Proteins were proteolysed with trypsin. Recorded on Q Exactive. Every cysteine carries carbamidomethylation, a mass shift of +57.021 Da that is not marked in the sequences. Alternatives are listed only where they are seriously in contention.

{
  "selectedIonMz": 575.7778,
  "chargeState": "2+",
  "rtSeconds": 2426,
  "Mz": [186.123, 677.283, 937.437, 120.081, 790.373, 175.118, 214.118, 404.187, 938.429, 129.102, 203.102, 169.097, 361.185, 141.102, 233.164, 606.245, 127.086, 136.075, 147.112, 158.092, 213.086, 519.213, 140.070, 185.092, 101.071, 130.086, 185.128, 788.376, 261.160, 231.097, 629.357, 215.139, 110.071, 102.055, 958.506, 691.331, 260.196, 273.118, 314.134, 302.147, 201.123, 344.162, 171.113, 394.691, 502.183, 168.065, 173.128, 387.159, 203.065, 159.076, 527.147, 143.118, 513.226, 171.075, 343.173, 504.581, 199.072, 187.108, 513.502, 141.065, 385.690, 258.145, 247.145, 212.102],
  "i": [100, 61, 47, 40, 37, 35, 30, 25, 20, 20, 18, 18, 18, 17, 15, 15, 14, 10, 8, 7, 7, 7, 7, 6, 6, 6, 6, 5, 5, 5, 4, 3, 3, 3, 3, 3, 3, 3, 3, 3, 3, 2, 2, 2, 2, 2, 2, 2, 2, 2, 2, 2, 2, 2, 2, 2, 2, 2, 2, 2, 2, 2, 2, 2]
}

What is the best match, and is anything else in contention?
{"NVFLASDNDR": "99%"}

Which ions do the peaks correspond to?
a(2) 186.123, y(6) 677.283, y(8) 937.437, imm(F) 120.081, y(7) 790.373, y(1) 175.118, b(2) 214.118, y(3) 404.187, b(3) 361.185, internal-FL-CO 233.164, y(5) 606.245, y(1)-NH3 158.092, y(4) 519.213, internal-LA 185.128, internal-FL 261.160, y(2)-NH3 273.118, b(3)-NH3 344.162, y(4)-NH3 502.183, y(3)-NH3 387.159, internal-SD 203.065, internal-AS 159.076, b(3)-H2O 343.173, internal-AS-H2O 141.065, internal-VF 247.145

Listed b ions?
b2 and b3.

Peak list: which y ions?
y1, y3, y4, y5, y6, y7 and y8.

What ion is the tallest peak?
The peak at m/z 186.123 belongs to a(2), i.e. the first 2 residues (NV), charge 1+, minus CO.